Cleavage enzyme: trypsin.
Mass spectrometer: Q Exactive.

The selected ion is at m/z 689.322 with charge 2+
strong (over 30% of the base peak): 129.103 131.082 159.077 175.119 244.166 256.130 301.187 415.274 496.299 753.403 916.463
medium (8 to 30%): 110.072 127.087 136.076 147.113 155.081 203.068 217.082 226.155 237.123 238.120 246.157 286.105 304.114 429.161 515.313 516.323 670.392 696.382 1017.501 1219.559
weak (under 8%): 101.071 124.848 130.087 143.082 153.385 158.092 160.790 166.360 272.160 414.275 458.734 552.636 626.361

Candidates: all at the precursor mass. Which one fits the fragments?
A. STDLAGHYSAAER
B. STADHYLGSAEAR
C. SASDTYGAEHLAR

Option C. In terms of matched b and y ions, the counts are 2 for A, 2 for B and 10 for C.

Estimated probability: 99%
Ions assigned: 110.072 (imm(H)) | 131.082 (a2) | 136.076 (imm(Y)) | 158.092 (y1-17) | 159.077 (b2) | 175.119 (y1) | 203.068 (internal SD) | 217.082 (internal DT) | 246.157 (y2) | 286.105 (internal SDT-18) | 304.114 (internal SDT) | 458.734 (y8^2) | 496.299 (y4) | 696.382 (y6) | 753.403 (y7) | 916.463 (y8) | 1017.501 (y9) | 1219.559 (y11)